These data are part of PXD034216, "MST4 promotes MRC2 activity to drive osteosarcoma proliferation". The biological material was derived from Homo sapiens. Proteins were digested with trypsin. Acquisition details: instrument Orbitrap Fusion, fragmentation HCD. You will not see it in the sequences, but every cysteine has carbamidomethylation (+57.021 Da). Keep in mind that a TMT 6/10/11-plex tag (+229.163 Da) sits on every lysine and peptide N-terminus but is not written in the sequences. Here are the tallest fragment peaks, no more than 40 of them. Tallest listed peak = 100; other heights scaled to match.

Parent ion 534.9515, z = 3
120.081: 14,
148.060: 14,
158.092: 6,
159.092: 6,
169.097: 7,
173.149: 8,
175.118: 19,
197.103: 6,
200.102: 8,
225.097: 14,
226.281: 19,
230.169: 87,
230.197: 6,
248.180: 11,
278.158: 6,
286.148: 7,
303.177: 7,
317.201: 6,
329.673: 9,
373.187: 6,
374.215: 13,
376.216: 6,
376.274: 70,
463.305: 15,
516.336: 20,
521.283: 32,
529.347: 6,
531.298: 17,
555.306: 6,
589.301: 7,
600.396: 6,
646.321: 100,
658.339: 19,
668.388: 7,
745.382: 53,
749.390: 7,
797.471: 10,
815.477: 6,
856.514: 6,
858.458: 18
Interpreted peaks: immonium F at 120.081 | y1-17 at 158.092 | y1 at 175.118 | internal-SH-28 at 197.103 | internal-AQ at 200.102 | internal-SH at 225.097 | cleaved tag at 230.169 | y2-17 at 286.148 | y2 at 303.177 | b1 at 317.201 | y5^2+ at 329.673 | y6^2+ at 373.187 | y3 at 374.215 | y4 at 521.283 | b3 at 531.298 | b4 at 646.321 | y5 at 658.339 | b5 at 745.382 | y7 at 858.458
Plausible peptides:
#1 SVDDVLSHFAQR (0.99)
Mods: only the fixed ones | Chemical formula: C67[13C]4H112N19[15N]O22 | Calculated mass: 1601.8365 Da | Mass error: -2.4 ppm | Cleavages seen: 10 of 11 | Protein match: Dynein axonemal assembly factor 5 (DNAAF5, Q86Y56) | Location: 242-253 | Precursor neutral mass: 1601.833 Da